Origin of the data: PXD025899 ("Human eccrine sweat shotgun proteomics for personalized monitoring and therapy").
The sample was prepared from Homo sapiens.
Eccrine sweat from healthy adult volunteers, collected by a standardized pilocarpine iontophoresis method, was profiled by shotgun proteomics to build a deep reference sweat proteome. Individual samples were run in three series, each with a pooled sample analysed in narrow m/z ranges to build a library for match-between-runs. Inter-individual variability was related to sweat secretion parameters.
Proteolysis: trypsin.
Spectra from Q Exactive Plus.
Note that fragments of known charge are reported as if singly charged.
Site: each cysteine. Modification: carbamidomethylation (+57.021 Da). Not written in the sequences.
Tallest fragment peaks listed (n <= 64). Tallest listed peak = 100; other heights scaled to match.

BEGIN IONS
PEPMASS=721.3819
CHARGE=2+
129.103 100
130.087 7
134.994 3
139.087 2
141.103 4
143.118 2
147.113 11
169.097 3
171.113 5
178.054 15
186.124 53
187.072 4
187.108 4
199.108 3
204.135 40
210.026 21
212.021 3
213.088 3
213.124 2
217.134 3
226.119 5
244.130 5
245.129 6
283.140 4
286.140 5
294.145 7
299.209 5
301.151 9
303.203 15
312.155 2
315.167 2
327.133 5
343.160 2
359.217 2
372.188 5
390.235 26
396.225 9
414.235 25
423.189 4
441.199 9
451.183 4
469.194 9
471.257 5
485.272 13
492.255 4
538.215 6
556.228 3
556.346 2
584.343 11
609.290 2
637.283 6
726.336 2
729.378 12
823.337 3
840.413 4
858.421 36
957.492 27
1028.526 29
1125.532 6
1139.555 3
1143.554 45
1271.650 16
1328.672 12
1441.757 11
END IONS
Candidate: LGKDAVEDLE(-h2o)SVGK [tentative, 45%] or LGKDAVED(-h2o)LESVGK [tentative, 40%]
Positional isomers that this scan does not fully resolve.
Source protein: Dermcidin (DCD, P81605)
Protein positions: 83-96
Organism: Homo sapiens
Explained peaks (best match):
m/z 129.103: y1-H2O
m/z 186.124: y2-H2O
m/z 1143.554: y11
m/z 204.135: y2
m/z 858.421: y8
m/z 1028.526: y10
m/z 957.492: y9
m/z 390.235: y4
m/z 414.235: b4
m/z 1271.650: y12
m/z 303.203: y3
m/z 485.272: b5
m/z 729.378: y7
m/z 1328.672: y13
m/z 1441.757: precursor
m/z 584.343: b6
m/z 147.113: y1
m/z 469.194: int(EDLE(-h2o))
m/z 396.225: b4-H2O
m/z 301.151: int(GKD)
m/z 130.087: y1-NH3
m/z 294.145: int(LE(-h2o)S-H2O)
m/z 299.209: b3
m/z 372.188: int(GKDA)
m/z 171.113: b2
m/z 244.130: int(KD)
m/z 286.140: int(DAV)
m/z 840.413: y8-H2O
m/z 187.072: int(DA)
m/z 187.108: y2-NH3
m/z 1139.555: b11
m/z 312.155: int(LE(-h2o)S)
m/z 143.118: a2
m/z 315.167: int(KDA)
m/z 556.346: a6